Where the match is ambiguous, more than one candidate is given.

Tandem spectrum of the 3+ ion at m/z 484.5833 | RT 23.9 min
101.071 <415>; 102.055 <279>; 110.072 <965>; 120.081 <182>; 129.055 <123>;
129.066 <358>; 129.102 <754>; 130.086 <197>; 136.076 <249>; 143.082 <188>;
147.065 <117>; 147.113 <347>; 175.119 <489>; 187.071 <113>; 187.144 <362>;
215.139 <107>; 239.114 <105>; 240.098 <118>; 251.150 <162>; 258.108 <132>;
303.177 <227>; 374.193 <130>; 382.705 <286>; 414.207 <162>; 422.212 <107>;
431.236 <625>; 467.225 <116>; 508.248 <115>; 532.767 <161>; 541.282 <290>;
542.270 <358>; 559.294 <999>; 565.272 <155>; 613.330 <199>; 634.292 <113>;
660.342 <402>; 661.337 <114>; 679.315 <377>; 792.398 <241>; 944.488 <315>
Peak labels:
175.119  y1 +R
303.177  y2 +Q
431.236  y3 +Q
559.294  y4 +Q
660.342  y5 +T
944.488  y8 +GNL
541.282  y9^2 +H
129.066  b2 +AG
258.108  b3 +E
508.248  b5 +LH
565.272  b6 +G
679.315  b7 +N
792.398  b8 +L
414.207  y3-NH3
542.270  y4-NH3
532.767  y9-NH3^2
240.098  b3-H2O
101.071  a2
187.071  GE internal
187.144  LT-CO internal
215.139  LT internal
251.150  LH internal
422.212  LHGN internal
102.055  immonium E
110.072  immonium H
Proposed sequence: AGELHGNLTQQQR [99%]
Modified residues: none | Molecular formula: C59H98N22O21 | Theoretical neutral mass: 1450.7277 Da | Mass error: +0.3 ppm | Explained intensity: 71% | Cleavages seen: 11 of 12 | Protein's organism: Drosophila melanogaster | Measured neutral mass: 1450.728 Da

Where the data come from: The analysed material came from Drosophila melanogaster. The proteins underwent trypsin digestion. The measurements used Q Exactive as the mass spectrometer and HCD for fragmentation.